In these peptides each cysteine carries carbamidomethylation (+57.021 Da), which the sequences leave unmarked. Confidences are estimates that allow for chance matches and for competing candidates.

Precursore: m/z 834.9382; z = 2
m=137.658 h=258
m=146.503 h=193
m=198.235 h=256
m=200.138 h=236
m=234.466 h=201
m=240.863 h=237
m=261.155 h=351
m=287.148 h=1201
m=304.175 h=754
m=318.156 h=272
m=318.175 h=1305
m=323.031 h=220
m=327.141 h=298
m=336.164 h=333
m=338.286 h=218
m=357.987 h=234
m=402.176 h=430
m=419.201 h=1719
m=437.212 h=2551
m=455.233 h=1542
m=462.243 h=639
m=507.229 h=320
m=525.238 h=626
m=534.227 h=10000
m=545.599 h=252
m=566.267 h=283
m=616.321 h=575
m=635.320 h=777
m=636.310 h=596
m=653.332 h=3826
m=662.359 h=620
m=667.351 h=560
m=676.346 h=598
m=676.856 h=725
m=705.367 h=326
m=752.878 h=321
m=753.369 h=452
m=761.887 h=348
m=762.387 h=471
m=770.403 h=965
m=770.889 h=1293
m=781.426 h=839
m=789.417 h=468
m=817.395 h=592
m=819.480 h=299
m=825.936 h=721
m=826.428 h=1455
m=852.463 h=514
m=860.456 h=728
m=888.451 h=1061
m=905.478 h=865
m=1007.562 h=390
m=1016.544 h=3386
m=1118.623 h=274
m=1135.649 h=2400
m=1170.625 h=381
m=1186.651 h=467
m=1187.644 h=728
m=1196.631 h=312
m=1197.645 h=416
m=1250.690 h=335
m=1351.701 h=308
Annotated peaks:
mz,ion
261.155,y2
318.175,y3
455.233,y4
653.332,y6
781.426,y7
852.463,y8
1135.649,y11
304.175,b2
419.201,b3
534.227,b4
888.451,b8
1016.544,b9
1351.701,b12
761.887,b14^2
635.320,y6-H2O
636.310,y6-NH3
1118.623,y11-NH3
287.148,b2-NH3
402.176,b3-NH3
1196.631,b11-H2O
667.351,b12-H2O^2
752.878,b14-H2O^2
753.369,b14-NH3^2
860.456,a8
825.936,parent-H2O^2
826.428,parent-NH3^2
200.138,AK internal
318.156,PTH-H2O internal
336.164,PTH internal
507.229,PTHGN internal
762.387,b14^2+i
ID: FRDN[Deamidated]GLLAKPTHGNK [0.99]
PTMs: deamidation on N4
Calculated mass: 1667.8744 Da
Precursor error: -7.5 ppm
Protein: ornithine aminotransferase (Fjoh_4657, A5FAX1)

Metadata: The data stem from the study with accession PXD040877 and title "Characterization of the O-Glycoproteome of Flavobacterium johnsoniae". Sample organism: Flavobacterium johnsoniae UW101. Enzymatic digestion was performed using trypsin. Note that the instrument was Orbitrap Fusion Lumos.